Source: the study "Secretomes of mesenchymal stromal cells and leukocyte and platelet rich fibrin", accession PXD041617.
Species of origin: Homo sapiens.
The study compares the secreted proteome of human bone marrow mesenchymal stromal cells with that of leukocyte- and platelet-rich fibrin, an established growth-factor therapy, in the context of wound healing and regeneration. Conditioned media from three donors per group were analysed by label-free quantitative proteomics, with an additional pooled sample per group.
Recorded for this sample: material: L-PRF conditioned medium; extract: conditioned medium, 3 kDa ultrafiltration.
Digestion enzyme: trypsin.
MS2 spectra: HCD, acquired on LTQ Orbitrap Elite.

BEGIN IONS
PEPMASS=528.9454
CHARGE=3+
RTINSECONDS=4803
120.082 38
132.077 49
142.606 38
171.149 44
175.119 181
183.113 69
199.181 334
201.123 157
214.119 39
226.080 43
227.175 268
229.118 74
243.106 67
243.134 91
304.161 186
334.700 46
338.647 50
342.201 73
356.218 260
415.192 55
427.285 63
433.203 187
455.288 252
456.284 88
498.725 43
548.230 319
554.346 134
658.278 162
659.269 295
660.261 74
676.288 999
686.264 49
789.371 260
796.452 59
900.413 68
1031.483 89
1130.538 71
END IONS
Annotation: y1 +R = 175.12; y2 +E = 304.16; y3 +E = 433.20; y4 +D = 548.23; y5 +Q = 676.29; y5 2+ = 338.65; y6 +I = 789.37; y8 +NQ = 1031.48; y9 +V = 1130.54; b2 +IL = 227.18; b3 +E = 356.22; b4 +V = 455.29; b5 +V = 554.35; b7 +NQ = 796.45; y3-H2O = 415.19; y5-H2O = 658.28; y5-NH3 = 659.27; y7-NH3 = 900.41; a2 = 199.18; internal EV-CO = 201.12; internal VN = 214.12; internal EV = 229.12; internal NQ = 243.11; internal LE = 243.13; internal LEV = 342.20
ID: ILEVVNQIQDEER
Estimated confidence: 99%
Competing matches: nothing close
PTMs: none | Formula: C67H113N19O25 | Theoretical neutral mass: 1583.8155 Da | Bond coverage: 10 of 12 | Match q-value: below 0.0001 | Stretches of unproven order: N6-Q7